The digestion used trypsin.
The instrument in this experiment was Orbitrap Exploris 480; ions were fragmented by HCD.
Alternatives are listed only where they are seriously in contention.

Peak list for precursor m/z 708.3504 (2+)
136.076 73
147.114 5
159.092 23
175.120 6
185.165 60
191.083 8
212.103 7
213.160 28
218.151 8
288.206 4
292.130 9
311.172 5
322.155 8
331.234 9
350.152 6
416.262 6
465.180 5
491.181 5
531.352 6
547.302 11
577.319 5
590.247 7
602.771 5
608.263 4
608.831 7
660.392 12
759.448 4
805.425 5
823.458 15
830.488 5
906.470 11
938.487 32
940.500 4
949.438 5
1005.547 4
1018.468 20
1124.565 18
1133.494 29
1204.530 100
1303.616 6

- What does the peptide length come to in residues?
  It has 12 residues.

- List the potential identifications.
  1. GAYWDYETVIAK, confident, 99%

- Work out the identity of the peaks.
  136.076,Imm-Y
147.114,y1
159.092,Imm-W
218.151,y2
292.130,b3
331.234,y3
465.180,internal-YWD
531.352,y5
660.392,y6
823.458,y7
938.487,y8
1124.565,y9
Probable second peptide in the scan: LSPNVTDIVTMAR/2 at m/z 708.88, with y1 175.120, y5 577.319, y7 805.425, y8 906.470, y9 1005.547